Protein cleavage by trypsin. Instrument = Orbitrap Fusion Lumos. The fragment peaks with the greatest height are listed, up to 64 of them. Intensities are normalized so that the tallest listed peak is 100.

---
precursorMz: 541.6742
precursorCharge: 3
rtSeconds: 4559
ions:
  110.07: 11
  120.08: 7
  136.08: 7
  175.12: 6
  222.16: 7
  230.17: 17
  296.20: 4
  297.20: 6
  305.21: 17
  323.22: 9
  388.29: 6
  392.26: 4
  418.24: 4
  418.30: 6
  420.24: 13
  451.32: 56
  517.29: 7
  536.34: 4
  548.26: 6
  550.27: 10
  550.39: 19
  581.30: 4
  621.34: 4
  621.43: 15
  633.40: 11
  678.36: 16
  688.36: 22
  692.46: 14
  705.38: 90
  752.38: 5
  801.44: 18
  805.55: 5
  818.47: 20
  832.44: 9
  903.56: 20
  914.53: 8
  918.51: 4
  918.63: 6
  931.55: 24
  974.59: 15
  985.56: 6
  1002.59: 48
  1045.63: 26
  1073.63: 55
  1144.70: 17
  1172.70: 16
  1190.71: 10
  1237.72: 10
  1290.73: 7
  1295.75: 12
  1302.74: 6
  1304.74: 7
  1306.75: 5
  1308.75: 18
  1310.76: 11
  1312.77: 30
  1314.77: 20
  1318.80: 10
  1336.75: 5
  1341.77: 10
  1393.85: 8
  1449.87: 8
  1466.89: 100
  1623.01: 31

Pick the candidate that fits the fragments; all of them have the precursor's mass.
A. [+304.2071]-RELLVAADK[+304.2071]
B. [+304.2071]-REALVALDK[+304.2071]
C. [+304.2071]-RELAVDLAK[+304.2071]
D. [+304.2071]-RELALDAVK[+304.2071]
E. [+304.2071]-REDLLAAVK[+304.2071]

Best fit: E
Matched b and y ions per candidate: 2 for A, 2 for B, 2 for C, 6 for D and 12 for E.

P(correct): 0.99
Peaks accounted for: 705.38 is b3 | 451.32 is y1 | 1073.63 is b7 | 1002.59 is b6 | 1623.01 is parent | 1045.63 is a7 | 931.55 is b5 | 688.36 is b3-NH3 | 818.47 is b4 | 903.56 is a5 | 550.39 is y2 | 801.44 is b4-NH3 | 305.21 is tag ion | 1144.70 is y8-H2O | 1172.70 is b8 | 974.59 is a6 | 621.43 is y3 | 692.46 is y4 | 914.53 is b5-NH3 | 918.63 is y6 | 985.56 is b6-NH3 | 805.55 is y5